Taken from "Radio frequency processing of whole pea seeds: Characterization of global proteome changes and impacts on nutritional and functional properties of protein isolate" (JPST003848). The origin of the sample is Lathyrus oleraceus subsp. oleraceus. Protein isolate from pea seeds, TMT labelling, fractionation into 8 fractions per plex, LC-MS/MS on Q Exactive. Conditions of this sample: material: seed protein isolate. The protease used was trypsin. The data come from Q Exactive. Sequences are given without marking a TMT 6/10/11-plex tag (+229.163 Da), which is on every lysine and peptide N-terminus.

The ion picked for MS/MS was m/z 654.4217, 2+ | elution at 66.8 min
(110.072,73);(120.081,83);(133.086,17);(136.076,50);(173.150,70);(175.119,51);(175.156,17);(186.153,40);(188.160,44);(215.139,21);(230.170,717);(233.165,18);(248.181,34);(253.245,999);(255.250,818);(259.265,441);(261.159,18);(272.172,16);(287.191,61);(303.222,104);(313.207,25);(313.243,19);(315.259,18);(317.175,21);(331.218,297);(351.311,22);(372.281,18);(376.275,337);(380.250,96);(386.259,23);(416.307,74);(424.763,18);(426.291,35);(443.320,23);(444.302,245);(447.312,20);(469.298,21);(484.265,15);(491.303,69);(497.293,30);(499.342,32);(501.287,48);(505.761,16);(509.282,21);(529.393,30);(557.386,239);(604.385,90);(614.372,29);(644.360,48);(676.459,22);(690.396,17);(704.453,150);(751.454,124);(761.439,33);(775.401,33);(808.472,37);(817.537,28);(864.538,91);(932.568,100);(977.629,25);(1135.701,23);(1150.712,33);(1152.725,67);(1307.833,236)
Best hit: TLLFLDK 0.99
Calculated mass: 1306.8266 Da
Matched intensity: 46%
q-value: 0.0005
From protein: Lipoxygenase (KIW84_065642, A0A9D5AA37)
Position in protein: 154-160
Observed mass: 1306.829 Da
Marked peaks:
120.08 → imm. F
230.17 → intact tag
303.22 → a1
331.22 → b1
376.28 → y1
416.31 → a2
426.29 → b2-H2O
444.30 → b2
491.30 → y2
529.39 → a3
557.39 → b3
604.39 → y3
676.46 → a4
704.45 → b4
751.45 → y4
817.54 → b5
864.54 → y5
932.57 → b6
977.63 → y6
1307.83 → p